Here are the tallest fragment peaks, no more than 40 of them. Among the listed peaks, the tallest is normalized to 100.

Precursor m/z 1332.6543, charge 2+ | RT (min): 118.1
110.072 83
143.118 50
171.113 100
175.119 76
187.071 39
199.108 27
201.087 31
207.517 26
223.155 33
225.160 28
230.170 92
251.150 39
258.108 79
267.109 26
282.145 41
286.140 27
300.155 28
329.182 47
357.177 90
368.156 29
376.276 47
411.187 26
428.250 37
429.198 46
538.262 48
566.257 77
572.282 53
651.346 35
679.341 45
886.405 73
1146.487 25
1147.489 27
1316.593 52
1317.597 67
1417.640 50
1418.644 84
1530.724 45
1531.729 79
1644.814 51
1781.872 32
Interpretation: VAEGVPTTEHLLTGLMEGQEYSFR (confidence 90%)
Molecular formula: C117H182N30O39S | Calculated monoisotopic mass: 2663.2901 Da | Precursor error: +1.5 ppm | Share of listed intensity explained: 69% | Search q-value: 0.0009 | Source protein: Titin (Ttn, A2ASS6) | Taxon: Mus musculus | Observed mass: 2663.294 Da | Order not fixed by the main ion series: V1-A2, V5-L11, G14-L15, M16-E17, G18-E20, Y21-F23
Annotation:
immonium H	110.072
a2	143.118
b2	171.113
y1	175.119
internal AEG	258.108
b3-H2O	282.145
internal EGV	286.140
b3	300.155
a4	329.182
b4	357.177
internal TEH	368.156
internal PTTE	429.198
internal PTTEH	566.257
y4	572.282
internal PTTEHL	679.341
y7	886.405
y9	1146.487
y9 M+1	1147.489
y11	1316.593
y11 M+1	1317.597
y12	1417.640
y12 M+1	1418.644
y13	1530.724
y13 M+1	1531.729

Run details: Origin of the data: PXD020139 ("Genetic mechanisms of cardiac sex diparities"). Sample from Mus musculus. Recorded for this sample: material: heart; mixed conditions: sexes and strains or genotypes in one TMT set; fraction: 3. The protein sample was treated with trypsin for digestion. Peptides were fragmented with HCD and the spectra were recorded on Q Exactive HF.